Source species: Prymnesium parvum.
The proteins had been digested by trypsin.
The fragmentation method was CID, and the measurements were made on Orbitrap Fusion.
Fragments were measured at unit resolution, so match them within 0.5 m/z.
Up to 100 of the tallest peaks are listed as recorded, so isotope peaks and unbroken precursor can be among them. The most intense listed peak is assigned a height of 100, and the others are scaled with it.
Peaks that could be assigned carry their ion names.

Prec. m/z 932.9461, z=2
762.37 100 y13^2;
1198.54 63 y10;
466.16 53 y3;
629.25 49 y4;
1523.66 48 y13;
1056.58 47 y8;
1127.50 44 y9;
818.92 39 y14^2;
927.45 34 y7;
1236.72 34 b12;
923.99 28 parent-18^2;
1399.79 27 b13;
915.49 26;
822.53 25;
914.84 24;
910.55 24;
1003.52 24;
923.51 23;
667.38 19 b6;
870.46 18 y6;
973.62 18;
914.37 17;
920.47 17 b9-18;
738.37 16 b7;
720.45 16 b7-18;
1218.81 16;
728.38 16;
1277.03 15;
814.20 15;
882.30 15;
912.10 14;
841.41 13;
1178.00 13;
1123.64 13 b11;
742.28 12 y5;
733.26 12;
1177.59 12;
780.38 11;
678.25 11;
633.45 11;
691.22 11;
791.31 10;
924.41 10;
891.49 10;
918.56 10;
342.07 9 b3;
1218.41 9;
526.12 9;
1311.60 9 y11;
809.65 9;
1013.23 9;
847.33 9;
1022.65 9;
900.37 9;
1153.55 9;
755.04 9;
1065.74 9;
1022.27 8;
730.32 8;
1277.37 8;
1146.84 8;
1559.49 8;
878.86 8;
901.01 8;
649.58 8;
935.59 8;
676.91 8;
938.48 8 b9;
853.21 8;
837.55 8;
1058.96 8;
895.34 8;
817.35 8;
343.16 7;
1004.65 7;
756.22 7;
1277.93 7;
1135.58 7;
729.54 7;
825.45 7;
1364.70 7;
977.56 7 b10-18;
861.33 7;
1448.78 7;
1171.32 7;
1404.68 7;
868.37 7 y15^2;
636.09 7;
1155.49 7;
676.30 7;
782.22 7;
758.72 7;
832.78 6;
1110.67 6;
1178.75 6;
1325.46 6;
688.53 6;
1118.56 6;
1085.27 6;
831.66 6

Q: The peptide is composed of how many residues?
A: Length: 16 residues.

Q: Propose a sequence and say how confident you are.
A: EVLPDLAAEGQLYC[+57.0215]MR (confidence 99%)

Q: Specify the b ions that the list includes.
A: b3, b6, b7, b9, b11, b12 and b13.

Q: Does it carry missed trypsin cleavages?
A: No site was missed.

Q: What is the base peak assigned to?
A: It is y13^2 at m/z 762.37: the last 13 residues (PDLAAEGQLYCMR), charge 2+.

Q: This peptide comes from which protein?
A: mannose-1-phosphate guanylyltransferase (AB1Y20_022361, A0AB34JHQ4), residues 196 to 211.